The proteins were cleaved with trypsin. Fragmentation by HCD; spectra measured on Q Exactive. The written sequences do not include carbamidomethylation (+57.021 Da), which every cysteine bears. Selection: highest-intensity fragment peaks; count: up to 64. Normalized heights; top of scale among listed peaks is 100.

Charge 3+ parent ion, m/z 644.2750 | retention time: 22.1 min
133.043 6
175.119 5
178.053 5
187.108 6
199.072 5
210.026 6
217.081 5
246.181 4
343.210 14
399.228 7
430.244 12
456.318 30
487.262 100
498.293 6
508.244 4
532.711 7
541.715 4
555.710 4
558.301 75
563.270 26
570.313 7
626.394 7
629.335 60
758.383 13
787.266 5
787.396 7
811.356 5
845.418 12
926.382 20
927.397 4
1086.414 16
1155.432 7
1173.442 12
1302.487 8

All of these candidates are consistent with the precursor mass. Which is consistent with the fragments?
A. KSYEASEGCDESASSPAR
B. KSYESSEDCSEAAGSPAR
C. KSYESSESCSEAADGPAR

B

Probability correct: 0.99
Fragment ions:
- y1 +R, 175.119
- y3 +PA, 343.210
- y4 +S, 430.244
- y5 +G, 487.262
- y6 +A, 558.301
- y7 +A, 629.335
- y8 +E, 758.383
- y9 +S, 845.418
- b4, 508.244
- b7 +SSE, 811.356
- b8 +D, 926.382
- b9 +C, 1086.414
- b10 +S, 1173.442
- b11 +E, 1302.487
- b10-H2O, 1155.432
- internal ES-H2O, 199.072
- internal ES, 217.081
- immonium C(cam), 133.043